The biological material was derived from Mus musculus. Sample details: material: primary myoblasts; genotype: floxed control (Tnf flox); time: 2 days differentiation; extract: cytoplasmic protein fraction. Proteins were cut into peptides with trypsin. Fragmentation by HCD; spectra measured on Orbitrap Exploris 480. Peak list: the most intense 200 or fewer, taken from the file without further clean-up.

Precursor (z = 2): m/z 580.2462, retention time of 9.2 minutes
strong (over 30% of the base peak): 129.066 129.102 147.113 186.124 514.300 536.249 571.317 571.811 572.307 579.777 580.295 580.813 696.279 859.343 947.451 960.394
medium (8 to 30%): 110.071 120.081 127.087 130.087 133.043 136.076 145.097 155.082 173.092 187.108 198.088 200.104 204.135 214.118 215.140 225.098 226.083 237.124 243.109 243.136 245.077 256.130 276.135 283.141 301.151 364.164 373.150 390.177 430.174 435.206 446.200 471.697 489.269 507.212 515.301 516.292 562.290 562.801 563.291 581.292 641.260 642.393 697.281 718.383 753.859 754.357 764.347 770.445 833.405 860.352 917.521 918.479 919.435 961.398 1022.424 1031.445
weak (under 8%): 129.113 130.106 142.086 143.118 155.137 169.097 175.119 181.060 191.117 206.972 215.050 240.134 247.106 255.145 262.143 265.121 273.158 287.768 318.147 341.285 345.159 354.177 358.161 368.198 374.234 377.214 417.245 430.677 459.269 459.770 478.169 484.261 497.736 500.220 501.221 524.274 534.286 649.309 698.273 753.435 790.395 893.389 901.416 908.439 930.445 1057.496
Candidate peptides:
#1 GAATYC[Carbamidomethyl]TAC[Carbamidomethyl]GK [99%]
Molecular formula: C46H74N14O17S2 | Monoisotopic mass: 1158.4798 Da | Matched intensity: 37% | Cleavages seen: 9 of 10 | Measured neutral mass: 1158.478 Da | Order taken from the database: G1-A2
Labelled peaks: 147.113 is y(1), 204.135 is y(2), 364.164 is y(3), 435.206 is y(4), 536.249 is y(5), 696.279 is y(6), 859.343 is y(7), 430.174 is y(7)^2, 960.394 is y(8), 1031.445 is y(9), 129.066 is b(2), 200.104 is b(3), 301.151 is b(4), 129.102 is y(1)-H2O, 130.087 is y(1)-NH3, 186.124 is y(2)-H2O, 187.108 is y(2)-NH3, 471.697 is y(8)-H2O^2, 507.212 is y(9)-H2O^2, 283.141 is b(4)-H2O, 446.200 is b(5)-H2O, 273.158 is a(4), 133.043 is Imm-C(cam), 136.076 is Imm-Y, 130.106 is y(1)-H2O iso1, 430.677 is y(7)^2 iso1, 697.281 is y(6) iso1, 860.352 is y(7) iso1, 961.398 is y(8) iso1
Likely co-fragmented peptide: IEDVGSDEEDDSGKDK, 3+, precursor 579.91. Ions: 243.136 is b(2), 358.161 is b(3), 534.286 is y(5), 764.347 is y(7), 893.389 is y(8), 1022.424 is y(9)